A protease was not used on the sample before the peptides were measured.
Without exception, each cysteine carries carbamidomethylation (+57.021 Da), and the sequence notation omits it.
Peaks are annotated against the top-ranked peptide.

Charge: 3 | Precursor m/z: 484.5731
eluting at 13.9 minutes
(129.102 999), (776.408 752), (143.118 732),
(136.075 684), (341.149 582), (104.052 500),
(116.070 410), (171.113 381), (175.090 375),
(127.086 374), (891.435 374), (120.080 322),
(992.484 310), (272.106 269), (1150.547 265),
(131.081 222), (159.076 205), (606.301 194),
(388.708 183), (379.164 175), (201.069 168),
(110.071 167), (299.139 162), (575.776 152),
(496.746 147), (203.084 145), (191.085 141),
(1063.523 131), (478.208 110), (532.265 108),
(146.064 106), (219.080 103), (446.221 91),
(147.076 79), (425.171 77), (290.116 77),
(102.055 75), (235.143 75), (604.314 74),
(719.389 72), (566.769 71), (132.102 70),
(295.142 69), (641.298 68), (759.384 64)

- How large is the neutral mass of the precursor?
  In daltons, 1450.697, from (m/z − 1.00728) × 3.

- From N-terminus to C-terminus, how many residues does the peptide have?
  14 amino acid residues.

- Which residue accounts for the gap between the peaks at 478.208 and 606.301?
  Spacing 128.093 -> lysine (K), residue mass 128.095.

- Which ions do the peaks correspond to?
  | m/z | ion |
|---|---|
| 478.208 | y4 |
| 606.301 | y5 |
| 719.389 | y6 |
| 776.408 | y7 |
| 388.708 | y7(2+) |
| 891.435 | y8 |
| 446.221 | y8(2+) |
| 992.484 | y9 |
| 496.746 | y9(2+) |
| 1063.523 | y10 |
| 532.265 | y10(2+) |
| 1150.547 | y11 |
| 575.776 | y11(2+) |
| 641.298 | y12(2+) |
| 171.113 | b2 |
| 295.142 | y5-NH3(2+) |
| 759.384 | y7-NH3 |
| 566.769 | y11-H2O(2+) |
| 143.118 | a2 |
| 131.081 | int SA-CO |
| 159.076 | int SA |
| 175.090 | int AM-CO |
| 191.085 | int MS-CO |
| 201.069 | int MS-H2O |
| 203.084 | int AM |
| 219.080 | int MS |
| 272.106 | int AMS-H2O |
| 290.116 | int AMS |
| 104.052 | immonium M |

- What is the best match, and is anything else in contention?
  VAMSATDGLKRGMD
Certainty: 0.90

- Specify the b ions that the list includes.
  b2.

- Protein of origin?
  ATP synthase subunit beta, chloroplastic (atpB, Q9TKI7, Medicago sativa), residues 77 to 90; number of other genes with the same peptide: 2.

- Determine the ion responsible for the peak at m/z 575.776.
  At m/z 575.776: y11(2+), corresponding to the last 11 residues (SATDGLKRGMD), charge 2+.